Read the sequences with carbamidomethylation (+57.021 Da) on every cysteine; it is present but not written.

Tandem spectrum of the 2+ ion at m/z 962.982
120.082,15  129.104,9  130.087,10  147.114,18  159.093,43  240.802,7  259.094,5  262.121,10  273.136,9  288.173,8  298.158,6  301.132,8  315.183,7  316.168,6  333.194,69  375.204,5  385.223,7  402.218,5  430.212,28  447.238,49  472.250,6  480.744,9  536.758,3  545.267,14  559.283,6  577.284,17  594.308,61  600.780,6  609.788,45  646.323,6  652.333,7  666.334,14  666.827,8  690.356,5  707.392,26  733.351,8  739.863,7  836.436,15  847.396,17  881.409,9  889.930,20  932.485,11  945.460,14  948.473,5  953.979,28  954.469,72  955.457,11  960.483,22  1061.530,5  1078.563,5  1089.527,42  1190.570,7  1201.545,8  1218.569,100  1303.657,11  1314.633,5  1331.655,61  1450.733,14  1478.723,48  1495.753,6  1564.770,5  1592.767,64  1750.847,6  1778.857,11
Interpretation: REVSSSSNLEEIFNWK
Reliability: very strong
Elemental formula: C84H129N23O29
Calculated mass: 1923.9327 Da
Intensity explained: 93%
Cleavages seen: 13 of 15
Protein: Protein ABHD15 (ABHD15, Q6UXT9)
Location: 448-463
Order not shown by the fragments: R1-V3
Fragment ions:
147.114  y1
333.194  y2
447.238  y3
594.308  y4
707.392  y5
836.436  y6
1078.563  y8
385.223  b3
472.250  b4
559.283  b5
646.323  b6
733.351  b7
847.396  b8
960.483  b9
480.744  b9++
1089.527  b10
545.267  b10++
1218.569  b11
609.788  b11++
1331.655  b12
666.334  b12++
1478.723  b13
739.863  b13++
1592.767  b14
1778.857  b15
889.930  b15++
129.104  y1-H2O
130.087  y1-NH3
315.183  y2-H2O
316.168  y2-NH3
430.212  y3-NH3
577.284  y4-NH3
1061.530  y8-NH3
1750.847  y15-H2O
536.758  b10-NH3++
1201.545  b11-NH3
600.780  b11-H2O++
1314.633  b12-NH3
881.409  b15-NH3++
932.485  a9
1190.570  a11
1303.657  a12
1450.733  a13
1564.770  a14
953.979  parent-H2O++
954.469  parent-NH3++
259.094  internal EE
262.121  internal FN
273.136  internal NW-CO
301.132  internal NW
375.204  internal IFN
120.082  imm. F
159.093  imm. W

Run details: The specimen is from Homo sapiens. For digestion, trypsin was used. Method used for fragmentation: HCD.